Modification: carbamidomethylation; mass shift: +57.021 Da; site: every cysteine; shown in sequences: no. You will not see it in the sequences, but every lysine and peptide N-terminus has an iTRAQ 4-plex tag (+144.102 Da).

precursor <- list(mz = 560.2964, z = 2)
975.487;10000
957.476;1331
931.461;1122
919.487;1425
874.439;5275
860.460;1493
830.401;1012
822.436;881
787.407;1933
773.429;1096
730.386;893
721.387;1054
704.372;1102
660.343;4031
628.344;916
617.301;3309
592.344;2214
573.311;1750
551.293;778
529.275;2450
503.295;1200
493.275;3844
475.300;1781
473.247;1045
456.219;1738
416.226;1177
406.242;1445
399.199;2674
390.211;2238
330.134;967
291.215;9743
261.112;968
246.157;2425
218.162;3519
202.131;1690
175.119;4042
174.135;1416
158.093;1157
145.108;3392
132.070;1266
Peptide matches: {"TSGLGSGPGSR": "99%"}
Modified residues: only the fixed ones
Calculated mass: 1118.5802 Da
Error: -1.7 ppm
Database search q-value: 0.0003
Order taken from the database: G5-S6, P8-S10
Fragment ions: tag ion 145.108, y1-NH3 158.093, y1 175.119, a1 218.162, b1 246.157, b3 390.211, y4-NH3 399.199, y4 416.226, y5-NH3 456.219, y5 473.247, a4 475.300, b4 503.295, p-H2O(2+) 551.293, y7 617.301, b7 704.372, y8 730.386, y9 787.407, y10 874.439

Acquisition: The material is from Mus musculus. Recorded for this sample: material: sperm; itraq mix: Cmtm4 knockout and wild type. Digestion enzyme: trypsin. Analysis was carried out on Q Exactive.